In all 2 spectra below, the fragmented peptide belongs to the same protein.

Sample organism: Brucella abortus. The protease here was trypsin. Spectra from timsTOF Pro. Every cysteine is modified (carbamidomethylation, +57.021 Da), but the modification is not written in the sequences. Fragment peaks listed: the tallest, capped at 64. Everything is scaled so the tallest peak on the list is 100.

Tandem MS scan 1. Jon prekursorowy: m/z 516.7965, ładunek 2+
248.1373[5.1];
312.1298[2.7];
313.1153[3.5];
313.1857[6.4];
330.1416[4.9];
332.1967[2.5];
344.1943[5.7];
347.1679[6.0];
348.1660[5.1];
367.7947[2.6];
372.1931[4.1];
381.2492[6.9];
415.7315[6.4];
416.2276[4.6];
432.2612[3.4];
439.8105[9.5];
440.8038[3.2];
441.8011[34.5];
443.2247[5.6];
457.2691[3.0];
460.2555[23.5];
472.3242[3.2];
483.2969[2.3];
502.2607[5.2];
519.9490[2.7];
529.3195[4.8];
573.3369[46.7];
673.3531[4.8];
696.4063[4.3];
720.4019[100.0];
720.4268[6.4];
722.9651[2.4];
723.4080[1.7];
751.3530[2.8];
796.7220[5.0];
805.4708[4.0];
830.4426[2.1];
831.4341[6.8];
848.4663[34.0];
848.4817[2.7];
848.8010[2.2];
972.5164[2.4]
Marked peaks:
m/z 347.1679: y3 +GDR
m/z 720.4019: y6 +FLI
m/z 848.4663: y7 +Q
m/z 313.1857: b3 +ALQ
m/z 460.2555: b4 +F
m/z 573.3369: b5 +L
m/z 330.1416: y3-NH3
m/z 830.4426: y7-H2O
m/z 831.4341: y7-NH3
m/z 415.7315: y7-H2O++
m/z 416.2276: y7-NH3++
m/z 443.2247: b4-NH3
m/z 432.2612: a4
Match: ALQFLIGDR
Assignment confidence: secure

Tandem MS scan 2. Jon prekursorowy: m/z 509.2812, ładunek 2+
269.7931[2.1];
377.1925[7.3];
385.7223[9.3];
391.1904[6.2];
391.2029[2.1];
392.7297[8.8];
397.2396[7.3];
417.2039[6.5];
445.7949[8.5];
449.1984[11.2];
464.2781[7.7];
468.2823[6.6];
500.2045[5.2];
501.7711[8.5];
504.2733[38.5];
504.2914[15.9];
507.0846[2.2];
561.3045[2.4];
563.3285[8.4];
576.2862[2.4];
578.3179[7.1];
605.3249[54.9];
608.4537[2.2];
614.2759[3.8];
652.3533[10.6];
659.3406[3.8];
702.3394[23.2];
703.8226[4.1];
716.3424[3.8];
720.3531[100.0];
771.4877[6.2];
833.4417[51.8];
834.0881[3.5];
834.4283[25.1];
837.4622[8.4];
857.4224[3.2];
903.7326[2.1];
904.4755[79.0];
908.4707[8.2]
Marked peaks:
m/z 391.1904: y3 +TDR
m/z 504.2733: y4 +L
m/z 605.3249: y5 +T
m/z 720.3531: y6 +D
m/z 833.4417: y7 +L
m/z 904.4755: y8 +A
m/z 702.3394: y6-H2O
Match: IALDTLTDR
Assignment confidence: secure

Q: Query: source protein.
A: YcjX family protein (BruAb1_1039, Q57D96).

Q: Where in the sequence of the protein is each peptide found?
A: IALDTLTDR (13-21), ALQFLIGDR (476-484).

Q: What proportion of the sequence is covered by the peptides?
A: 18 of 486 amino acid residues (4%).